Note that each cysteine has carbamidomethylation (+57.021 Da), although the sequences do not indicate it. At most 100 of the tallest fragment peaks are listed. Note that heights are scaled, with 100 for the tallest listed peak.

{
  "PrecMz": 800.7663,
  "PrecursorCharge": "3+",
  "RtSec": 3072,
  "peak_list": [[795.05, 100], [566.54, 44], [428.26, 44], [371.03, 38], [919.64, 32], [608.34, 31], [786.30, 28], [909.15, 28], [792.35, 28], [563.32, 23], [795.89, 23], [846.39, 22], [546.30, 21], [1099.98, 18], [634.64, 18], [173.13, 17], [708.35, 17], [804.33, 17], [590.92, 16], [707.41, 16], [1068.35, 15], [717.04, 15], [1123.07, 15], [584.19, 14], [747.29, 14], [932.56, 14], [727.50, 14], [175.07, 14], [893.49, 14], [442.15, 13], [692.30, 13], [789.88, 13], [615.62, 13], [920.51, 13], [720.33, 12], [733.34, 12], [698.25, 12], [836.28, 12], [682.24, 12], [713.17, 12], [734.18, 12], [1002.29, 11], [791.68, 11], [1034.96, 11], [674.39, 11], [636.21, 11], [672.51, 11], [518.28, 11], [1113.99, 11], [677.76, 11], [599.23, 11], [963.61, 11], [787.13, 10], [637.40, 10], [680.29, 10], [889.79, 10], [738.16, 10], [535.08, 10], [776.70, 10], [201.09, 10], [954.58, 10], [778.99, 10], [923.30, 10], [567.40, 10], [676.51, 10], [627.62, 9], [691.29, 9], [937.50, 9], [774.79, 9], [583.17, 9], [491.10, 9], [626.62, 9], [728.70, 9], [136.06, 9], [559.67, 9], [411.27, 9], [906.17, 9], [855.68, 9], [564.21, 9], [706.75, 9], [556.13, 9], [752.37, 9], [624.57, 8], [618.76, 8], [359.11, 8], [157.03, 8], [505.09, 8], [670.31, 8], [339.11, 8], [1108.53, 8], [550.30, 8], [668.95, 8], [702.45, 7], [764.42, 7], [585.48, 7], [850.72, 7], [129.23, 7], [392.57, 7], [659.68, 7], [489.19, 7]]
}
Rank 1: RAGIADRDIQTATVQLQPQYR - near certain
Modified residues: none; Share of listed intensity explained: 36%; Cleavages seen: 12 of 20; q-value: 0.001; Order not shown by the fragments: R1-I4, A5-D6, Q10-T11, T13-V14, P18-Y20
Identified fragments: 129.23 is a1, 136.06 is immonium Y, 157.03 is y1-18, 175.07 is y1, 371.03 is b7^2, 428.26 is b8^2, 563.32 is y4, 564.21 is y4 isotope, 566.54 is y9^2, 584.19 is b6, 599.23 is b11^2, 691.29 is y5, 717.04 is y12^2, 764.42 is y13-18^2, 786.30 is y6-18, 787.13 is y6-18 isotope, 795.05 is precursor-18^3, 804.33 is y6, 855.68 is b16^2, 909.15 is y15^2, 919.64 is b17^2, 932.56 is y7, 1002.29 is y17^2

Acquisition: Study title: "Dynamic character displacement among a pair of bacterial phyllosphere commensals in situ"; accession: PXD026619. Species listed for the study: Rhizobium sp. Leaf68 and Sphingomonas sp. Leaf257. For digestion, trypsin was used. The peptide ions were fragmented by HCD; the mass spectrometer was Orbitrap Fusion. Expect fragment mass errors of up to 0.5 m/z.